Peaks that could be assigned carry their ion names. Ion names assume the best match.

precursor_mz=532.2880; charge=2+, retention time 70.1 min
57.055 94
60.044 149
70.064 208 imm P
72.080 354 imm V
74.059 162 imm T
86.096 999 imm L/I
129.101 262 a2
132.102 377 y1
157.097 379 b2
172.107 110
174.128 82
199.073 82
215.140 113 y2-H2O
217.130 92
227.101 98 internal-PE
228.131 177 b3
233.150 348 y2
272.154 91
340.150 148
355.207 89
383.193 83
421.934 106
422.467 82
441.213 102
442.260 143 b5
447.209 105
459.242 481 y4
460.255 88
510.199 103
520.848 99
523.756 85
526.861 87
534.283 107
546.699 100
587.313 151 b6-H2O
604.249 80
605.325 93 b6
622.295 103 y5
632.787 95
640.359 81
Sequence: GVATLYPETI
Confidence: high
Next best: none found
Molecular formula: C49H78N10O16 | Theoretical neutral mass: 1062.5597 Da | Matched intensity: 66% | Cleavages seen: 6 of 9 | Protein match: C4-dicarboxylate ABC transporter substrate-binding protein (imp, I3R8S8) | Measured neutral mass: 1062.561 Da

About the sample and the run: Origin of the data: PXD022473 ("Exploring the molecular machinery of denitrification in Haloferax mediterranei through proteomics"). Sample source (organism): Haloferax mediterranei ATCC 33500. The sample: strain: R-4 (ATCC 33500); material: membrane fraction (detergent micelles); genotype: wild type; treatment: anaerobic with 50 mM nitrate (denitrifying); time: 6 days anaerobic incubation; medium: 20% salt water with 0.5% yeast extract; extract: Triton X-100 solubilised membrane proteins; method: reversed-phase peptide LC, positive ESI QTOF, Auto MS/MS. The proteins were cleaved with trypsin. For these spectra the fragmentation method was CID.